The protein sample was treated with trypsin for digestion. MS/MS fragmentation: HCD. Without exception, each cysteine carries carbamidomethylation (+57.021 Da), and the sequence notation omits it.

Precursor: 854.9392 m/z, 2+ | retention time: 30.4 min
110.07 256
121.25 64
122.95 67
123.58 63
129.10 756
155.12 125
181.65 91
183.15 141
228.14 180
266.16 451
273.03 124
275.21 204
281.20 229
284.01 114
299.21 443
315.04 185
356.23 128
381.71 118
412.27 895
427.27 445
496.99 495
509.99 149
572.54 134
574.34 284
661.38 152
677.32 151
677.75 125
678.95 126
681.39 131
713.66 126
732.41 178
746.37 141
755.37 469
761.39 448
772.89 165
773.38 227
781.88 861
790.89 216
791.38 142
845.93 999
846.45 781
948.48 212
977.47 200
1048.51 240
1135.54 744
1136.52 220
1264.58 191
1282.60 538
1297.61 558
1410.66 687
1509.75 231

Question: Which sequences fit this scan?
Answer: KAVGAFSATDSFDHKK (99%)

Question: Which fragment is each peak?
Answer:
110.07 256 imm(H)
121.25 64 ?
122.95 67 ?
123.58 63 ?
129.10 756 y1-H2O+
155.12 125 ?
181.65 91 ?
183.15 141 ?
228.14 180 int(AVG)
266.16 451 int(HK)
273.03 124 ?
275.21 204 y2+
281.20 229 b3-H2O+
284.01 114 ?
299.21 443 b3+
315.04 185 ?
356.23 128 b4+
381.71 118 ?
412.27 895 y3+
427.27 445 b5+
496.99 495 ?
509.99 149 ?
572.54 134 ?
574.34 284 b6+
661.38 152 b7+
677.32 151 y12++
677.75 125 ?
678.95 126 ?
681.39 131 ?
713.66 126 ?
732.41 178 b8+
746.37 141 y14-H2O++
755.37 469 y14++
761.39 448 y6+
772.89 165 b15-H2O++
773.38 227 b15-NH3++
781.88 861 b15++
790.89 216 y15++
791.38 142 ?
845.93 999 prec-H2O++
846.45 781 ?
948.48 212 b10+
977.47 200 y8+
1048.51 240 y9+
1135.54 744 y10+
1136.52 220 ?
1264.58 191 y11-H2O+
1282.60 538 y11+
1297.61 558 b13+
1410.66 687 y13+
1509.75 231 y14+

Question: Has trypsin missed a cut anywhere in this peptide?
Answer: The sequence shows 2: after K1 and K15.

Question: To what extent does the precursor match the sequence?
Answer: Theoretical m/z 854.9363; mass error +3.4 ppm.

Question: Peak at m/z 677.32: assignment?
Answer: What appears at m/z 677.32 is y12++, namely the last 12 residues (AFSATDSFDHKK), charge 2+.

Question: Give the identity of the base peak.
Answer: m/z 845.93 represents prec-H2O++, namely the whole peptide after loss of water.